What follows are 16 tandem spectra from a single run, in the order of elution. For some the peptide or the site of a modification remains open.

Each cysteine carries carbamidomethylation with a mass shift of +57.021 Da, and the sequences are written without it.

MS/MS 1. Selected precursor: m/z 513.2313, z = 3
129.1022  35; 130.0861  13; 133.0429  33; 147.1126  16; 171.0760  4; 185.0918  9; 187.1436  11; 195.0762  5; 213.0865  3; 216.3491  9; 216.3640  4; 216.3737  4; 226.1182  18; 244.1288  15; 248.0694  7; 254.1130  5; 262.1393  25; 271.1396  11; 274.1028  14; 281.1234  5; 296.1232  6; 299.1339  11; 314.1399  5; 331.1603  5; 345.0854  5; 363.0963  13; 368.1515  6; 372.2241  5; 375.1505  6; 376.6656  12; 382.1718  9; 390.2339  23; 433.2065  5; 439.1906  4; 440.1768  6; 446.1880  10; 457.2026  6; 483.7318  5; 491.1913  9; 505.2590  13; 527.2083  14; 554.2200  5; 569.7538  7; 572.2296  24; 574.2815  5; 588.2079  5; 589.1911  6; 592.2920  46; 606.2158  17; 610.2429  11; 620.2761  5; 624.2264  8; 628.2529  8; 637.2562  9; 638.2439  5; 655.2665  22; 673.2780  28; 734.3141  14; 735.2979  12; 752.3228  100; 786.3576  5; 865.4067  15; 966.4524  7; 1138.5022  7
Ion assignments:
y6 752.3228
y5 592.2920
y1-H2O 129.1022
imm. C(cam) 133.0429
b7 673.2780
y2 262.1393
b6 572.2296
y3 390.2339
b7-H2O 655.2665
y1 147.1126
y2-H2O 244.1288
y7 865.4067
internal TGD 274.1028
y6-H2O 734.3141
y4 505.2590
internal CSD 363.0963
y1-NH3 130.0861
y6-NH3 735.2979
y6++ 376.6656
b3 299.1339
a3 271.1396
internal SDKD 446.1880
internal T(-h2o)T 185.0918
internal CSDK 491.1913
b4-H2O 382.1718
y10 1138.5022
internal CS 248.0694
y10++ 569.7538
y8 966.4524
b5 457.2026
b5-NH3 440.1768
internal TTGD 375.1505
y6-NH3++ 368.1515
b3-H2O 281.1234
b6-H2O 554.2200
y7++ 433.2065
y5-H2O 574.2815
y3-H2O 372.2241
y11++ 620.2761
internal CSD-H2O 345.0854
y8++ 483.7318
b8 786.3576
internal SDK 331.1603
b5-H2O 439.1906
Candidate sequences:
#1 NT(-h2o)TTGDTLCSDKDK, 45%
#2 NTT(-h2o)TGDTLCSDKDK, 45%
The fragments leave the site open.

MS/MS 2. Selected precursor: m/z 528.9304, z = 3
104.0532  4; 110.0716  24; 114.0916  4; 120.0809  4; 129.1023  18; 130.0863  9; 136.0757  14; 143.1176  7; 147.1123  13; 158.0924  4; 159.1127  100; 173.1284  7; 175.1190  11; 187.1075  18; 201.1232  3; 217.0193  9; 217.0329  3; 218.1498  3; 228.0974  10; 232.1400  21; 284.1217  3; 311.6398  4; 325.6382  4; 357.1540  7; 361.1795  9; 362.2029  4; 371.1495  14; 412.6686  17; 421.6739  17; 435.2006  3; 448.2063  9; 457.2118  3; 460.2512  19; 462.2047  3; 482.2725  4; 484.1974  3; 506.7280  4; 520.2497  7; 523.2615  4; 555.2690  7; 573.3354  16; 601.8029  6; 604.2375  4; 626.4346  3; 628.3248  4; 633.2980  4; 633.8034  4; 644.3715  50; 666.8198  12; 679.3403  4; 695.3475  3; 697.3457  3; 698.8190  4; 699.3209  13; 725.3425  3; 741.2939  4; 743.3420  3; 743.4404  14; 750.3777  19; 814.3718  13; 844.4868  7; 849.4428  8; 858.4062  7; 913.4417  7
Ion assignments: -
Candidate sequences: unidentified

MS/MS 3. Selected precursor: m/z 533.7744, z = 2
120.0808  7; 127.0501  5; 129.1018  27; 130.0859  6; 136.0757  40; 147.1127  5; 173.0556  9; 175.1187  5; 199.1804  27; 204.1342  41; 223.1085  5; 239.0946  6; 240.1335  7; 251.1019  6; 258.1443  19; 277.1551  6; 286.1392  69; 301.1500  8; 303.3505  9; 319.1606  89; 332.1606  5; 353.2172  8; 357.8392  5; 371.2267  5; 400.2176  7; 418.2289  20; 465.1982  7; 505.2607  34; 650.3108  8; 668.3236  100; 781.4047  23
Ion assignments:
y6 668.3236
y3 319.1606
b3 286.1392
y2 204.1342
imm. Y 136.0757
y5 505.2607
y1-H2O 129.1018
y7 781.4047
y4 418.2289
a3 258.1443
b2 173.0556
y6-H2O 650.3108
y3-H2O 301.1500
y4-H2O 400.2176
internal YSVN(deam) 465.1982
y1-NH3 130.0859
internal IY 277.1551
internal YS 251.1019
y1 147.1127
internal YS-CO 223.1085
Candidate sequences:
#1 GDLIYSVN(deam)GK, 99%
Calculated monoisotopic mass: 1065.5342 Da | Mass error: +0.0 ppm

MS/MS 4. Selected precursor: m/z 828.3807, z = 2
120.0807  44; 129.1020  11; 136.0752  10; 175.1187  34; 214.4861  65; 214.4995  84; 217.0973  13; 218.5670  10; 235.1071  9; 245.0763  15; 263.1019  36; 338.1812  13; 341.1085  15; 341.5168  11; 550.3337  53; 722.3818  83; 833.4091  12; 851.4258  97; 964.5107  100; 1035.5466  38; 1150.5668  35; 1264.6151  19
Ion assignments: -
Candidate sequences: no reliable match

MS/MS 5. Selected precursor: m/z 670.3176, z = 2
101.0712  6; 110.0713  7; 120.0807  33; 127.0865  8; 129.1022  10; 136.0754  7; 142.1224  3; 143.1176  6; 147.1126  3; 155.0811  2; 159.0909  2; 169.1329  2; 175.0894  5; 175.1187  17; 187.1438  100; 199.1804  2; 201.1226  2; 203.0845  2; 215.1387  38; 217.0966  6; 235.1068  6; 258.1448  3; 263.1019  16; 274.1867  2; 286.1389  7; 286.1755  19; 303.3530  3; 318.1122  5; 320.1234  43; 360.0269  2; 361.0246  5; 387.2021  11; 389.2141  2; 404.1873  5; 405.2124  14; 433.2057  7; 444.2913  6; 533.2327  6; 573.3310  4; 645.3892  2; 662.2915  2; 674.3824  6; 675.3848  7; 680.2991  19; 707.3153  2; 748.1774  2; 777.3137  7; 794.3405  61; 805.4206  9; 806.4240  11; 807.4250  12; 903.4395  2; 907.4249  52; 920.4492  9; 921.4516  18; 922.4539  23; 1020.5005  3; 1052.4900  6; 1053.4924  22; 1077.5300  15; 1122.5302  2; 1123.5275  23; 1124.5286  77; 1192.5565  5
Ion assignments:
a2 187.1438
b2 215.1387
b3 286.1755
y1 175.1187
a4 405.2124
y7-H2O++ 387.2021
b4 433.2057
y4 444.2913
y5 573.3310
y2 274.1867
Candidate sequences:
#1 TIAM(ox)DMSEGLVR at M+1, 70%
#2 TIAMDM(ox)SEGLVR at M+1, 20%
The fragments leave the site open.

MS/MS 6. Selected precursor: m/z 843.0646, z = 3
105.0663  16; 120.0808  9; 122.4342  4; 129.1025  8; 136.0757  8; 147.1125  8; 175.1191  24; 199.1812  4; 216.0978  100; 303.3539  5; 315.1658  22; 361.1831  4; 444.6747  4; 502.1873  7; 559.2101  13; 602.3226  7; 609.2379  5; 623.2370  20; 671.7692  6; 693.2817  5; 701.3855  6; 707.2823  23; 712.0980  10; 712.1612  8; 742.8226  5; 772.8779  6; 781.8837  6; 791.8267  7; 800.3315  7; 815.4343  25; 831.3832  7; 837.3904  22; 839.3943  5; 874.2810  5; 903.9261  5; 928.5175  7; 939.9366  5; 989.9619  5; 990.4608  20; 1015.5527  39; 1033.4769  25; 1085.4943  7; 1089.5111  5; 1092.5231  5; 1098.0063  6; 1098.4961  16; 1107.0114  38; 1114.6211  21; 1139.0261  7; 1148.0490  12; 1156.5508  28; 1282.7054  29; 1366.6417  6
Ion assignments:
b2 216.0978
y9 1015.5527
y20++ 1107.0114
y12 1282.7054
y21++ 1156.5508
y7 815.4343
y19++ 1033.4769
y1 175.1191
precursor-NH3+++ 837.3904
b3 315.1658
y10 1114.6211
y20-NH3++ 1098.4961
y21-NH3++ 1148.0490
imm. F 120.0808
y5 602.3226
y8 928.5175
y6 701.3855
y20-H2O++ 1098.0063
y16++ 903.9261
y18++ 989.9619
y15++ 839.3943
y3 361.1831
Candidate sequences:
#1 SQVFSTAEDNQPAVSINVLQGER with a potassium ion in place of a proton (+37.956 Da); the site is not settled, 90%

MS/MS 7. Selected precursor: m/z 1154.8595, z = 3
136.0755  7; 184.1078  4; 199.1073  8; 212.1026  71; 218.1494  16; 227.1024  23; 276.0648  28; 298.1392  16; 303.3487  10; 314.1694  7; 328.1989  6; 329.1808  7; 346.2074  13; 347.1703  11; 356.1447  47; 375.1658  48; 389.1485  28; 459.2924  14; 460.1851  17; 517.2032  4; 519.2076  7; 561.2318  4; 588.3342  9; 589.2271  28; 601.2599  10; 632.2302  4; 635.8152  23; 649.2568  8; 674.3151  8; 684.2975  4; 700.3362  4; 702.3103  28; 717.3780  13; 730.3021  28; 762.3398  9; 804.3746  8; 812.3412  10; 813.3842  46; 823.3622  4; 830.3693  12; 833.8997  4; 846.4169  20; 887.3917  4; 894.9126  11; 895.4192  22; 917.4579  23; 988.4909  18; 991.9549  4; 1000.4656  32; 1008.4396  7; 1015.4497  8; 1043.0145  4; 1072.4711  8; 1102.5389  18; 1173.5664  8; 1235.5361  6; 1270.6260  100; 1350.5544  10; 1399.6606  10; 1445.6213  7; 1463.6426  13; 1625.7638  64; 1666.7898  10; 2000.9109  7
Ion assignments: -
Candidate sequences: none found

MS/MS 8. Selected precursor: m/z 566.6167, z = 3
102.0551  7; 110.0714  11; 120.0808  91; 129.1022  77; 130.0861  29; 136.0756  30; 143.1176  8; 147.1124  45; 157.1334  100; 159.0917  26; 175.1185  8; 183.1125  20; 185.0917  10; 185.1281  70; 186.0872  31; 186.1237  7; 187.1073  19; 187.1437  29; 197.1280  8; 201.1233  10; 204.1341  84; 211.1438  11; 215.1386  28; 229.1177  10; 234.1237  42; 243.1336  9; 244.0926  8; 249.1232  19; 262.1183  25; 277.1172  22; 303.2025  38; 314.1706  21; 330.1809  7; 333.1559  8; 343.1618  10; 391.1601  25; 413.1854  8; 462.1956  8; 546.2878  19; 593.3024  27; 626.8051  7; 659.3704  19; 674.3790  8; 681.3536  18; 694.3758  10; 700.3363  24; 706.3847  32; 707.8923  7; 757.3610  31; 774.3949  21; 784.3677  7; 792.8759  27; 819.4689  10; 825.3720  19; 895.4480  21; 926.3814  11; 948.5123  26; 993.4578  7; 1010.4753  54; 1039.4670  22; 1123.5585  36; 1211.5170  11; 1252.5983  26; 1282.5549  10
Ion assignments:
a2 157.1334
imm. F 120.0808
y2 204.1341
y1-H2O 129.1022
b2 185.1281
y9 1010.4753
y1 147.1124
internal NF-CO 234.1237
y3 303.2025
y10 1123.5585
internal AN 186.0872
y13++ 757.3610
y1-NH3 130.0861
internal EI-CO 215.1386
y14++ 792.8759
y11 1252.5983
internal NF 262.1183
internal NFE 391.1601
y12++ 700.3363
b9 1039.4670
internal FE 277.1172
y7 774.3949
y6 659.3704
internal FE-CO 249.1232
y2-NH3 187.1073
b7 825.3720
y5 546.2878
internal DI-CO 201.1233
internal DI 229.1177
internal DIN 343.1618
internal EI 243.1336
internal NE 244.0926
internal ANFE 462.1956
internal ANF 333.1559
y14-NH3++ 784.3677
y9-NH3 993.4578
imm. E 102.0551
y2-H2O 186.1237
y11++ 626.8051
Candidate sequences:
#1 IANFEIDVDINEVGK + a sodium ion in place of a proton (+21.982 Da) (site open), 90%

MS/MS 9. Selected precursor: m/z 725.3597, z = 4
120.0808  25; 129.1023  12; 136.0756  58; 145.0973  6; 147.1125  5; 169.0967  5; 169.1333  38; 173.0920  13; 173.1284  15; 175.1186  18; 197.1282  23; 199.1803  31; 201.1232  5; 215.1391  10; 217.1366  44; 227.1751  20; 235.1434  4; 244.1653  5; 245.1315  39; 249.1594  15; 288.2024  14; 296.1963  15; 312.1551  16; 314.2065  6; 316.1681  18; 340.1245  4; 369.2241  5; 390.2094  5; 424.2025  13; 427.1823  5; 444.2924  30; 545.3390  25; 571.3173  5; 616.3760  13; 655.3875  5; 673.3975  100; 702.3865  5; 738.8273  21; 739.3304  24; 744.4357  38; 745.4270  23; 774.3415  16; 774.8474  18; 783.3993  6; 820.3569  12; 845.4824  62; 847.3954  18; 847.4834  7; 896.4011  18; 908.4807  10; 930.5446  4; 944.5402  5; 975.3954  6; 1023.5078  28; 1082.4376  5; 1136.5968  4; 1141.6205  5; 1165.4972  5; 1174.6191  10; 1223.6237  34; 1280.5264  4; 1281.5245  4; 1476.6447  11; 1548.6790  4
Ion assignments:
y7 673.3975
y9 845.4824
imm. Y 136.0756
y8 744.4357
y4 444.2924
y5 545.3390
imm. F 120.0808
b2-CH4SO 197.1282
y1 175.1186
internal PVD 312.1551
y6 616.3760
internal PVDN(deam) 427.1823
y7-H2O 655.3875
Candidate sequences:
#1 IM(ox)APVDN(deam)GYKTDEQLDFVTAGATGLVR, 60%
#2 IMAP(ox)VDNGYKTDEQLDFVTAGATGLVR at M+1, 30%

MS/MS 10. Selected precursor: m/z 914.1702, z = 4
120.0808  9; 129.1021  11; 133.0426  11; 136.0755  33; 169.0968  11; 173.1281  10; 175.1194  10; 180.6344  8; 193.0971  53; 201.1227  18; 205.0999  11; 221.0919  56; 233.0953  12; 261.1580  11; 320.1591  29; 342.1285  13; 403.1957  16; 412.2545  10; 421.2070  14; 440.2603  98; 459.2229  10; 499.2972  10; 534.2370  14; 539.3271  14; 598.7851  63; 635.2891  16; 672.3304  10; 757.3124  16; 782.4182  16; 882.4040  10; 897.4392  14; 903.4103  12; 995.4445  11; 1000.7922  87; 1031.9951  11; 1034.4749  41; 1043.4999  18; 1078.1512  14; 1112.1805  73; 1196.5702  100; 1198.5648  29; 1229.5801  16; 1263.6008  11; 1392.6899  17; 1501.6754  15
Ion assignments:
y11 1196.5702
y4 440.2603
y11++ 598.7851
b2 221.0919
a2 193.0971
imm. Y 136.0755
b3 320.1591
y13 1392.6899
y7 782.4182
y8 897.4392
y5 539.3271
internal PED 342.1285
internal MT 233.0953
internal MT-CO 205.0999
internal AP 169.0968
y1 175.1194
internal PDPYKA 672.3304
imm. F 120.0808
Candidate sequences:
#1 GYVEMTPEDMAFSEPDPYKAPVPAMDNEVPPAR at M+3, 90%
Calculated monoisotopic mass: 3649.6415 Da

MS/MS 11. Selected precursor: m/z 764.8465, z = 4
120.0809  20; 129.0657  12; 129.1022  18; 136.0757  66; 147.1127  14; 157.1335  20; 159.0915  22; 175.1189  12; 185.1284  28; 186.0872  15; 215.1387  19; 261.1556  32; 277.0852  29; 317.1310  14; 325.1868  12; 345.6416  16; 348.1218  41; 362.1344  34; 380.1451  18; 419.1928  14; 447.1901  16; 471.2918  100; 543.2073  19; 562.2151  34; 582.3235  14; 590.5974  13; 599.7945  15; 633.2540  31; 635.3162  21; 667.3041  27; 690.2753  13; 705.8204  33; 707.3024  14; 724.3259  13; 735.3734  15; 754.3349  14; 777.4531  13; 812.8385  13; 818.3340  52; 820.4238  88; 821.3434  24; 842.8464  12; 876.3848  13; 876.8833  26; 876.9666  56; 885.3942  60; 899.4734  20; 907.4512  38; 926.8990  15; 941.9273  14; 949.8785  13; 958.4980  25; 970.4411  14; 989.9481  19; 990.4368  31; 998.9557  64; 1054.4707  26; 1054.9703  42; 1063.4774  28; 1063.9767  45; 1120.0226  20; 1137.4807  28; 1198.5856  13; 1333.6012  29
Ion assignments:
y4 471.2918
y18++ 998.9557
y15++ 885.3942
b8 818.3340
y19++ iso1 1063.9767
y19-NH3++ 1054.9703
b3 348.1218
b5 562.2151
y2 261.1556
y18-NH3++ 990.4368
b6 633.2540
b2 277.0852
y19++ 1063.4774
y15-NH3++ 876.8833
y19-H2O++ 1054.4707
imm. W 159.0915
y20++ 1120.0226
y7 899.4734
imm. F 120.0809
y18-H2O++ 989.9481
y1-H2O 129.1022
b4 447.1901
internal GQ 186.0872
y5-NH3 582.3235
y17++ 970.4411
y1 147.1127
a4 419.1928
y16++ 941.9273
b8-CH4SO 754.3349
b7 690.2753
y15-H2O++ 876.3848
internal PIN 325.1868
internal AG 129.0657
Candidate sequences:
#1 M(ox)EAVDAGQIEGGLPFDGSSIENWQPINK, carrying a calcium ion in place of two protons (+37.947 Da) at an undetermined site, 90%

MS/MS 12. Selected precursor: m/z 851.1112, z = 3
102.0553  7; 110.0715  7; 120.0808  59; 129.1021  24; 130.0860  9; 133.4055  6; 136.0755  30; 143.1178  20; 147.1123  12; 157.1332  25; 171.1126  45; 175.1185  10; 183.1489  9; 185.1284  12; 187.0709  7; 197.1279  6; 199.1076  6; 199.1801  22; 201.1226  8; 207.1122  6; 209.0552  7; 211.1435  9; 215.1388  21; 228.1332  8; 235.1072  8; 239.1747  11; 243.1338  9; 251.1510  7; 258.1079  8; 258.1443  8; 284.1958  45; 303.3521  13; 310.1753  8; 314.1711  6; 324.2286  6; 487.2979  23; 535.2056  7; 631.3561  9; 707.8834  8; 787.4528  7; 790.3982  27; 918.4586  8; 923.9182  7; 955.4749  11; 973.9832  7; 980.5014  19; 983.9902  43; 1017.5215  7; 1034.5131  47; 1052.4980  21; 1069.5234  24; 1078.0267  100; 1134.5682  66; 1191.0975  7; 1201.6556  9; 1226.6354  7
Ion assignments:
y20++ 1078.0267
y21++ 1134.5682
y19++ 1034.5131
b3 284.1958
b2 171.1126
y18++ 983.9902
y7 790.3982
internal AI-CO 157.1332
y20-NH3++ 1069.5234
y4 487.2979
internal LE-CO 215.1388
a2 143.1178
internal AI 185.1284
y17++ 955.4749
y1 175.1185
internal LE 243.1338
internal VQ 228.1332
y8 918.4586
internal LS 201.1226
internal GE 187.0709
y23++ 1226.6354
y9 1017.5215
y22++ 1191.0975
imm. E 102.0553
Candidate sequences:
#1 VAILSTGSELLELGEVQTSDAQIR plus a sodium ion in place of a proton (+21.982 Da), site not determined, 90%

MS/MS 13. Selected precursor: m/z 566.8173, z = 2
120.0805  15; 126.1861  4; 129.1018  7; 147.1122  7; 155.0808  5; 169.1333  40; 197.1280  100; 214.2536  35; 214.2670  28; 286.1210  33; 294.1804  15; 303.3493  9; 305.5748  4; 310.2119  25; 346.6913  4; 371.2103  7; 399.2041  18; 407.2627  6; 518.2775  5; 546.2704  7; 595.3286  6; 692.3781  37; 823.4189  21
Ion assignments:
b2 197.1280
a2 169.1333
y6 692.3781
internal MPG 286.1210
b3 310.2119
y7 823.4189
internal GIMP 399.2041
imm. F 120.0805
y2 294.1804
internal PGMIF 546.2704
y1 147.1122
y1-H2O 129.1018
y3 407.2627
b6 595.3286
internal PG 155.0808
y6++ 346.6913
Candidate sequences:
#1 (+26)-IGIMPGMIFK, 85%
Calculated monoisotopic mass: 1131.6184 Da | Mass error: +1.4 ppm

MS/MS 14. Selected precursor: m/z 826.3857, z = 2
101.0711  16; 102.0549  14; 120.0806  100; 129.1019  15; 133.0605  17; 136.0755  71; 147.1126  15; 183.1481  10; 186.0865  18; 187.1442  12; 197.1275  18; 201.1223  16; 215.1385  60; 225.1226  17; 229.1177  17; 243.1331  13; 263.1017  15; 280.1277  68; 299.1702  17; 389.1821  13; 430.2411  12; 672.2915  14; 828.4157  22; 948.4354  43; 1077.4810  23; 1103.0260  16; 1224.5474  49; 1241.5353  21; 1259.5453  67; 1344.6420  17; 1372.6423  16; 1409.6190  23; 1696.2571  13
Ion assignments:
imm. F 120.0806
imm. Y 136.0755
y2 280.1277
b11 1259.5453
a2 215.1385
y10 1224.5474
y8 948.4354
y12 1409.6190
y9 1077.4810
b11-H2O 1241.5353
internal GQ 186.0865
b2-H2O 225.1226
internal LGQ 299.1702
y1 133.0605
a12 1344.6420
b12 1372.6423
imm. Q 101.0711
y2-NH3 263.1017
y6 672.2915
a1 102.0549
b2 243.1331
Candidate sequences:
#1 ELGQFEYLGAEIFN with a sodium ion in place of a proton (+21.982 Da); the site is not settled, 90%

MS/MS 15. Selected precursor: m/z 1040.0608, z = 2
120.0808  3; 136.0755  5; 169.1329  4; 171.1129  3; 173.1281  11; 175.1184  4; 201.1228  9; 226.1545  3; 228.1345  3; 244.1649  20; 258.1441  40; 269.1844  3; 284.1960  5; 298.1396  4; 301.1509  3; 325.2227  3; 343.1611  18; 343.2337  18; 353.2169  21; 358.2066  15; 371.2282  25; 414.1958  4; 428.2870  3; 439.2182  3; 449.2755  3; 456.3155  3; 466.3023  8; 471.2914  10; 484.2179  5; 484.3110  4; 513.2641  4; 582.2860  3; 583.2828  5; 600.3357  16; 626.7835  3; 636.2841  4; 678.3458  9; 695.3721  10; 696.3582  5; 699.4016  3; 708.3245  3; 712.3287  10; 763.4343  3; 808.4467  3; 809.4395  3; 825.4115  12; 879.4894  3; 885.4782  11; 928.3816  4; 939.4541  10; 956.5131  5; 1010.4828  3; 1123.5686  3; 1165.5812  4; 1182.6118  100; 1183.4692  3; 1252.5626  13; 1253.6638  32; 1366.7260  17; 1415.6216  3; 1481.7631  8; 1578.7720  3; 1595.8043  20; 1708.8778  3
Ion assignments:
y10 1182.6118
b3 258.1441
b4 371.2282
b4-H2O 353.2169
y2 244.1649
y14 1595.8043
a4 343.2337
internal LNN(deam) 343.1611
y12 1366.7260
y5 600.3357
y3 358.2066
y7 885.4782
a2 173.1281
y4 471.2914
internal PEAWVE 712.3287
b7-H2O 695.3721
b2 201.1228
b5-H2O 466.3023
y13 1481.7631
internal IGI 284.1960
internal PEAWV 583.2828
b7-NH3 696.3582
internal PEAW 484.2179
y8 956.5131
internal APE 298.1396
b5 484.3110
y10-NH3 1165.5812
internal NN(deam)LA 414.1958
a5 456.3155
y2-H2O 226.1545
y6 699.4016
internal LN 228.1345
y15 1708.8778
b9-H2O 879.4894
b8-NH3 809.4395
y14-NH3 1578.7720
internal IG 171.1129
b8-H2O 808.4467
Candidate sequences:
#1 SIGILNN(deam)LAPEAWVEINPK, 98%
Calculated monoisotopic mass: 2078.1048 Da | Mass error: +1.1 ppm

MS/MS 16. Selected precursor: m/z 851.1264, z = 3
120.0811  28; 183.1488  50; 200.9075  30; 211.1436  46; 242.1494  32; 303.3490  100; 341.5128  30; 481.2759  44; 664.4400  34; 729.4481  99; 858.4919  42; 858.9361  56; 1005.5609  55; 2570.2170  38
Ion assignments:
y7 729.4481
y16++ 858.9361
y9 1005.5609
internal PL-CO 183.1488
internal PL 211.1436
b5 481.2759
y8 858.4919
internal PLVIQL 664.4400
internal IQ 242.1494
imm. F 120.0811
Candidate sequences:
#1 GNPLVIQLPIGAEEN(deam)FEGVVDLVK, 60%

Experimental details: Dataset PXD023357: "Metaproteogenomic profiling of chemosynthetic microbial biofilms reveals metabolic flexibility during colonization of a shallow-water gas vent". The sample: organism: microbial mat metagenome (Epsilon- and Gammaproteobacteria); material: filamentous microbial biofilm; setting: shallow-water marine gas vent, about 3 m depth; extract: total protein, Laemmli buffer and urea, in-gel trypsin digest; method: label-free nanoLC-MS/MS, C18, Q Exactive HF, data-dependent acquisition. The peptides result from digestion with trypsin.